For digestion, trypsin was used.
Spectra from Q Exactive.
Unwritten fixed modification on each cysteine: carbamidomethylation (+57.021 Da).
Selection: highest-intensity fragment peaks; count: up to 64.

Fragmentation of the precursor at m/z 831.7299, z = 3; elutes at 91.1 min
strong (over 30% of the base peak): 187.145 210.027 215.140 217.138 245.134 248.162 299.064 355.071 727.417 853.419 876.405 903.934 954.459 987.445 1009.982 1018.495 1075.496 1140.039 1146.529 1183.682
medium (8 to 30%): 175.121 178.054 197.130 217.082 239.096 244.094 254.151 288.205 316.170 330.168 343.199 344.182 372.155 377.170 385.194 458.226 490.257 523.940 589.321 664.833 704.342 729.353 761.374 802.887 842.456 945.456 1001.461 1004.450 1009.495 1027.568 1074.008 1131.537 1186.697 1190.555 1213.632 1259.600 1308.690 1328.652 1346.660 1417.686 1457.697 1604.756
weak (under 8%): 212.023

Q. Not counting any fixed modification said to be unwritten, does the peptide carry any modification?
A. None.

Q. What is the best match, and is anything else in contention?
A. LTDQQTTTFEDGEGKNFSFVTK
Estimated probability: 0.99
Also possible: none

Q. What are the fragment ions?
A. 187.15 (a2), 197.13 (b2-H2O), 215.14 (b2), 217.08 (internal TD), 244.09 (internal DQ), 248.16 (y2), 330.17 (b3), 372.16 (internal DQQ), 458.23 (b4), 664.83 (y12(2+)), 729.35 (y13(2+)), 802.89 (y14(2+)), 842.46 (y7), 853.42 (y15(2+)), 903.93 (y16(2+)), 945.46 (y17-H2O(2+)), 954.46 (y17(2+)), 1009.50 (y18-H2O(2+)), 1009.98 (y18-NH3(2+)), 1018.50 (y18(2+)), 1027.57 (y9), 1074.01 (y19-NH3(2+)), 1140.04 (y20(2+)), 1190.56 (y21(2+)), 1213.63 (y11), 1328.65 (y12), 1457.70 (y13), 1604.76 (y14)